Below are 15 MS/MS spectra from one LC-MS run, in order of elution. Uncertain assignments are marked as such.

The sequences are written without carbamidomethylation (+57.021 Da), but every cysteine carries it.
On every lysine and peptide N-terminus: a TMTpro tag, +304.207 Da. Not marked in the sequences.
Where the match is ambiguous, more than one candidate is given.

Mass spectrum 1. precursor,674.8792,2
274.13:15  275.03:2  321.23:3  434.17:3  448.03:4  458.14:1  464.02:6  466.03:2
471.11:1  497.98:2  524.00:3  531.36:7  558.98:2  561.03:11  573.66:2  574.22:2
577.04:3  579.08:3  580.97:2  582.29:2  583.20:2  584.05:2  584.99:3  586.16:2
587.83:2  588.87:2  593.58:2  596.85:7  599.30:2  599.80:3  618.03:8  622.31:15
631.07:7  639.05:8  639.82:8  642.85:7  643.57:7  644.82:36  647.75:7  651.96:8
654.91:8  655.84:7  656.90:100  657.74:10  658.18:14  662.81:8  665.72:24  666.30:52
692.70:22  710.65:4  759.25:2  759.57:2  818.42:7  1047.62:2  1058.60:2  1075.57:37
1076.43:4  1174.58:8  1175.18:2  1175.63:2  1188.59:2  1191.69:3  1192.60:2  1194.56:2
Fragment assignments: 274.13 [y2] | 434.17 [b1] | 531.36 [y4] | 666.30 [p-H2O^2+] | 818.42 [b4] | 1075.57 [b6] | 1076.43 [b6 M+1] | 1174.58 [b7]
What it could be:
- ERVEQEVR: 0.50

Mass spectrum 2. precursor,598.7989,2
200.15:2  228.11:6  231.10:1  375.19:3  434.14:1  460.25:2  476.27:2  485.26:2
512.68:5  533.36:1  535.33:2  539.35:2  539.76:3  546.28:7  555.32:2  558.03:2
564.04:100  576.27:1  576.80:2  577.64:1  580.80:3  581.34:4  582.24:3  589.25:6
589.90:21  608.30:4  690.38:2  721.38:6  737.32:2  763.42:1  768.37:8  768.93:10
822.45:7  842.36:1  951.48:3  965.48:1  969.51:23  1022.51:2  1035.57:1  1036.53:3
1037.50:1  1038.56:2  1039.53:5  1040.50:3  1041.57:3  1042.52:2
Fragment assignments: 228.11 [y2-H2O] | 375.19 [y3] | 589.90 [p-H2O^2+] | 822.45 [b5] | 951.48 [b6] | 1022.51 [b7]
What it could be:
- M(ox)GSPEEAR: 0.30
- CIDEEAR: 0.15

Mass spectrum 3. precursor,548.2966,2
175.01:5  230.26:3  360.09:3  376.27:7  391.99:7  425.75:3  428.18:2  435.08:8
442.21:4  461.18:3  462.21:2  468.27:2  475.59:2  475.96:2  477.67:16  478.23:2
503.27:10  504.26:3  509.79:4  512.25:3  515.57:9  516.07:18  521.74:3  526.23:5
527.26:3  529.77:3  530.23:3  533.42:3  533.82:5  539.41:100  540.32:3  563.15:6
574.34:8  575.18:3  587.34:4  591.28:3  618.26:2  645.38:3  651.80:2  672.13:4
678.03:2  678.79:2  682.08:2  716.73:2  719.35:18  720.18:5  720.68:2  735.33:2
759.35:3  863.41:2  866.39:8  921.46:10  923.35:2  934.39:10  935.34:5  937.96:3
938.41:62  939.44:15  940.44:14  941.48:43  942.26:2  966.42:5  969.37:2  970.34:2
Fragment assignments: none made
What it could be: unknown

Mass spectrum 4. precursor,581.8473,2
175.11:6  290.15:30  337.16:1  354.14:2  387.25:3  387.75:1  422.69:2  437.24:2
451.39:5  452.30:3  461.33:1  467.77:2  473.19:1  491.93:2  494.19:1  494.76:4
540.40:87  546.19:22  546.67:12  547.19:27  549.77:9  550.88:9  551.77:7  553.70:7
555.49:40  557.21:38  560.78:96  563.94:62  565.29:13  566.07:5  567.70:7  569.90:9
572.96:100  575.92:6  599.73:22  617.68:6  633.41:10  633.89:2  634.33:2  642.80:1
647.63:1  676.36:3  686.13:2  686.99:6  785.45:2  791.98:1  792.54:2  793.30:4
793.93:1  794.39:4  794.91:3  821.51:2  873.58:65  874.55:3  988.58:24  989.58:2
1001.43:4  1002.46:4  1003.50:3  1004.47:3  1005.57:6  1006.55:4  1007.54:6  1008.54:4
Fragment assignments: none made
What it could be: none found

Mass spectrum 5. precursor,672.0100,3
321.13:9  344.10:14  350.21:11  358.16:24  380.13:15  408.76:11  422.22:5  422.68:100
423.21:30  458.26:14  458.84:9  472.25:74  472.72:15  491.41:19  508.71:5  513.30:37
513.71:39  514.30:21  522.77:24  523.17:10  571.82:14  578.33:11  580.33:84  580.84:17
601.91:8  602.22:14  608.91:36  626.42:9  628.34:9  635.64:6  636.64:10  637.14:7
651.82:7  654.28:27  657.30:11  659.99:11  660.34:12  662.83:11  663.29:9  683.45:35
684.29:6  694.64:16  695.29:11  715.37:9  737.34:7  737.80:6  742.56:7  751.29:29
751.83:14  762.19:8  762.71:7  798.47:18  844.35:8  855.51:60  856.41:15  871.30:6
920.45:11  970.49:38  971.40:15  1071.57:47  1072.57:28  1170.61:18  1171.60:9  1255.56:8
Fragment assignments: none made
What it could be: no reliable match

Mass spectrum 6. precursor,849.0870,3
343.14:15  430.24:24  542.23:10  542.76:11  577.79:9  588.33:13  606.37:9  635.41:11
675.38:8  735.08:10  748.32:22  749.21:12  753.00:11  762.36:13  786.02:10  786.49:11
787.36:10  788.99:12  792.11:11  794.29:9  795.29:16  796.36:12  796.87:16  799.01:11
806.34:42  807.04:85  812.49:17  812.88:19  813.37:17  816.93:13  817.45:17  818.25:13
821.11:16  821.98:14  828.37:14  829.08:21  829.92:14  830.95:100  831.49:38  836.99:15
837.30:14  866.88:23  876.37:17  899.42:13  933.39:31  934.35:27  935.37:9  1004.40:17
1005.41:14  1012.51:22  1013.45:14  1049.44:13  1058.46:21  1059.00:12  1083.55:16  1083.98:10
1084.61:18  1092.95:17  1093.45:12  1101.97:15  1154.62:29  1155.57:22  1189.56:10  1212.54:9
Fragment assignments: none made
What it could be: no confident match

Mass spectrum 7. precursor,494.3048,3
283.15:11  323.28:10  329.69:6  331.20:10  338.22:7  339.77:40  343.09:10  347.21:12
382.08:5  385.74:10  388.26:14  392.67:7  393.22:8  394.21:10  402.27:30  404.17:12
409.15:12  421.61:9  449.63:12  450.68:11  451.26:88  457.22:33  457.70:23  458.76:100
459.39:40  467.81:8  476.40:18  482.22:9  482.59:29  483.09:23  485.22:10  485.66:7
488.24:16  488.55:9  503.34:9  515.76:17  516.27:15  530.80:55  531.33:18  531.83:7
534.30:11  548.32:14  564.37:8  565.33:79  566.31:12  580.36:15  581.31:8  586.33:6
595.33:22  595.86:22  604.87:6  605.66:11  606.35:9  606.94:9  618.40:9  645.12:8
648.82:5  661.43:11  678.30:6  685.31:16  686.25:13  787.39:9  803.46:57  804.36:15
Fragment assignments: 338.22 [b4^2+] | 339.77 [y3^2+] | 393.22 [b5-H2O^2+] | 402.27 [b5^2+] | 404.17 [b1 or y4^2+] | 451.26 [y1] | 458.76 [b6^2+] | 488.55 [p-H2O^3+] | 503.34 [b2] | 515.76 [b7^2+] | 548.32 [y2-NH3] | 565.33 [y2] | 566.31 [y2 M+1] | 618.40 [b3] | 661.43 [y3-NH3] | 678.30 [y3] | 803.46 [b5] | 804.36 [b5 M+1]
What it could be:
- VVDGQLNK: 0.90

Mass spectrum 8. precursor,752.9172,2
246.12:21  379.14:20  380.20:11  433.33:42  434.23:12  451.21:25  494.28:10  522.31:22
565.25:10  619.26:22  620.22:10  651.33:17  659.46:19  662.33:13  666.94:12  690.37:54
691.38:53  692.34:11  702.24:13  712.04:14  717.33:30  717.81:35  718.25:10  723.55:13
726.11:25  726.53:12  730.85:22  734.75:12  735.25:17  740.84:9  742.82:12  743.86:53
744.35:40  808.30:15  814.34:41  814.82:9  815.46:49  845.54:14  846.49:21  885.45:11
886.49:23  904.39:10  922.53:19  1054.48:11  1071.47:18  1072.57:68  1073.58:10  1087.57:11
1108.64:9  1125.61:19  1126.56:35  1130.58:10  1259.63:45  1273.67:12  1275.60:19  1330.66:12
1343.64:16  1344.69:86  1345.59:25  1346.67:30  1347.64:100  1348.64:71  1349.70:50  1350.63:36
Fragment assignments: none made
What it could be: unidentified

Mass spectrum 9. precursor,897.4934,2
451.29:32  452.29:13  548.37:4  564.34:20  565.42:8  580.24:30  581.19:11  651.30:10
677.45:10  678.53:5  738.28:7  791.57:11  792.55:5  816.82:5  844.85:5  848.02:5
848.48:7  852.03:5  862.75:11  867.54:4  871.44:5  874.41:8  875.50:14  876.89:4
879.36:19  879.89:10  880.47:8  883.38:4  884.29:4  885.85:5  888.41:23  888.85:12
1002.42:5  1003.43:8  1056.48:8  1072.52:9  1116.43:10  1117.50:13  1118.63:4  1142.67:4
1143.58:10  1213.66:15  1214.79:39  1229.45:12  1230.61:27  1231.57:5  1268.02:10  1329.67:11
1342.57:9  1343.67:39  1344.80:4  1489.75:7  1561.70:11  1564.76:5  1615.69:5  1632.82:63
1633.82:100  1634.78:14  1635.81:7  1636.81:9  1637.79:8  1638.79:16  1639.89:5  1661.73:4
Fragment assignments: none made
What it could be: no confident match

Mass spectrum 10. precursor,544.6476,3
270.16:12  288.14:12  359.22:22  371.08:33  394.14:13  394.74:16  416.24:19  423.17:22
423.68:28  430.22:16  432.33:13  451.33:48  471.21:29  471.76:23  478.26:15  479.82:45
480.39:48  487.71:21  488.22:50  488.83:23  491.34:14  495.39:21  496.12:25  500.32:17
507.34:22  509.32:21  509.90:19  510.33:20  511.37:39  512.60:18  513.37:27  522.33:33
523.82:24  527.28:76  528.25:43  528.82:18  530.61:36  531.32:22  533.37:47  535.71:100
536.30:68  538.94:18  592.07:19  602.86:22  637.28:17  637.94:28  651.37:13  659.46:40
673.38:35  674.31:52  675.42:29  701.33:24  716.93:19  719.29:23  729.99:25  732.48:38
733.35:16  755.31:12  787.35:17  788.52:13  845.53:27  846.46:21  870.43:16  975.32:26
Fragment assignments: 288.14 [y2] | 359.22 [y3] | 430.22 [y4] | 538.94 [p-H2O^3+] | 637.28 [b10^2+] | 674.31 [y6] | 732.48 [b5] | 733.35 [b5 M+1] | 787.35 [y7] | 845.53 [b6]
What it could be:
- LADAGLIDEAAIR: 0.90

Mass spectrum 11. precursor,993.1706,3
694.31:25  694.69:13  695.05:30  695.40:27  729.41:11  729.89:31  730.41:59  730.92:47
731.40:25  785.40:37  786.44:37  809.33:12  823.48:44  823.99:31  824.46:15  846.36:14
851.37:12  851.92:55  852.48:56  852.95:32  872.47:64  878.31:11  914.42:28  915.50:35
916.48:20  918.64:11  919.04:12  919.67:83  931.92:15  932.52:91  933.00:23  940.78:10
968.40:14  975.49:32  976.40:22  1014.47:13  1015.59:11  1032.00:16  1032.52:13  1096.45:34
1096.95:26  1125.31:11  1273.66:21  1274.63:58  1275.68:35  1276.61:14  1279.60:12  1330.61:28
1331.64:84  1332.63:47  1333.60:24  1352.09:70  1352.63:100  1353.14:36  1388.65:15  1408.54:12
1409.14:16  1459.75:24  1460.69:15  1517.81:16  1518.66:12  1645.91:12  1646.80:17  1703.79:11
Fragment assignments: none made
What it could be: not identified

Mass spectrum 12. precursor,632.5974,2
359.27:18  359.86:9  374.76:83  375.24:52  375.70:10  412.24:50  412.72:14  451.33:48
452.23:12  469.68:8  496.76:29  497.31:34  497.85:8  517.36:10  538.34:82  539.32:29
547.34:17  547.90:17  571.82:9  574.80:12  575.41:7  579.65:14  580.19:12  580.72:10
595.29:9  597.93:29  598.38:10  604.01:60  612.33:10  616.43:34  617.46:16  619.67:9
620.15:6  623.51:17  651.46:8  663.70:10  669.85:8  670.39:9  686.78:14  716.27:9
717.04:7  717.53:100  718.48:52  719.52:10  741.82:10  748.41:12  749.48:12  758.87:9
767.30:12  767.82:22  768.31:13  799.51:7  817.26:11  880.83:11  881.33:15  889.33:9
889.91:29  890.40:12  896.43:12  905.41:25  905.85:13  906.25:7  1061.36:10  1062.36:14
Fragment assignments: none made
What it could be: unassigned

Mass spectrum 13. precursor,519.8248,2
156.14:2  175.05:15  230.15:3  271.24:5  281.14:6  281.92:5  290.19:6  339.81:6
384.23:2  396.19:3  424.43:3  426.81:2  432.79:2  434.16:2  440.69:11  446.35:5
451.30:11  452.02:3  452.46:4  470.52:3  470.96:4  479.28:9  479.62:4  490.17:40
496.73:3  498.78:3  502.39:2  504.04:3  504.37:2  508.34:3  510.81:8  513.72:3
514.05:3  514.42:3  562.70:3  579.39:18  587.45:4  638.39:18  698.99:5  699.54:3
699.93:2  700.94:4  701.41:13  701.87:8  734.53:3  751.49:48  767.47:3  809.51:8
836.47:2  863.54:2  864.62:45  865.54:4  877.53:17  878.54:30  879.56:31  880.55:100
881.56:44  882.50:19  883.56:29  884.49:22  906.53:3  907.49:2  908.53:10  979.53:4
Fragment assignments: none made
What it could be: unidentified

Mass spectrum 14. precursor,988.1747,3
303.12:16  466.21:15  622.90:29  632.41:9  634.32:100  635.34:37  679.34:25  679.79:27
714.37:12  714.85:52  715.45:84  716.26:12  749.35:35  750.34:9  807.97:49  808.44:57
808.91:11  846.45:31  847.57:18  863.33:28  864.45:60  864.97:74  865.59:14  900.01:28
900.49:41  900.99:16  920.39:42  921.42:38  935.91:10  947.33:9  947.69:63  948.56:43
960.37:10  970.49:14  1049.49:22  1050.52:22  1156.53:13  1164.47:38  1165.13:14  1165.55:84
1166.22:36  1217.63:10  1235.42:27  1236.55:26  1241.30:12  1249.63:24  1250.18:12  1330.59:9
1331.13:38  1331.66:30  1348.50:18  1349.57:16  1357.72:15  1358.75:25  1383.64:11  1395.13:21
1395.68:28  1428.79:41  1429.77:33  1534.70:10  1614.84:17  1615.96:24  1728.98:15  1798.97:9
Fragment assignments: none made
What it could be: unassigned

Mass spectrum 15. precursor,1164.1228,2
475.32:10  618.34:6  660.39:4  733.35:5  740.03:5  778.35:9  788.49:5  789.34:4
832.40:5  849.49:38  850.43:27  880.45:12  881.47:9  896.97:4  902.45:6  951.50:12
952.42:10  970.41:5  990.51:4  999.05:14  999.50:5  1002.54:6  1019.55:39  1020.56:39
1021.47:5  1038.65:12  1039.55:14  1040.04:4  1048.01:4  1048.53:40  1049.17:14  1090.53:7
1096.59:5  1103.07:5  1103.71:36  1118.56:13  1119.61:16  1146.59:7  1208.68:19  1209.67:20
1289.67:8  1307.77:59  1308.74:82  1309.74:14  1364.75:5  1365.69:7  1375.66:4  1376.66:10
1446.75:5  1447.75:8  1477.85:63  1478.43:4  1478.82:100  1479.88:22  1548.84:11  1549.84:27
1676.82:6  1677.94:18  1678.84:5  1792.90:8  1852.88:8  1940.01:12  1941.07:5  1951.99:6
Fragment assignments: none made
What it could be: unknown

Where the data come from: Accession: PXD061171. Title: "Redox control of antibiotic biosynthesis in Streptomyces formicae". Organism of origin: Streptomyces formicae. Recorded for this sample: material: whole-cell biomass; medium: SFM agar; time: 5 days growth. The protease used was trypsin. Instrument used: Orbitrap Eclipse. Fragmentation used: CID. Fragment m/z values are accurate only to about 0.5.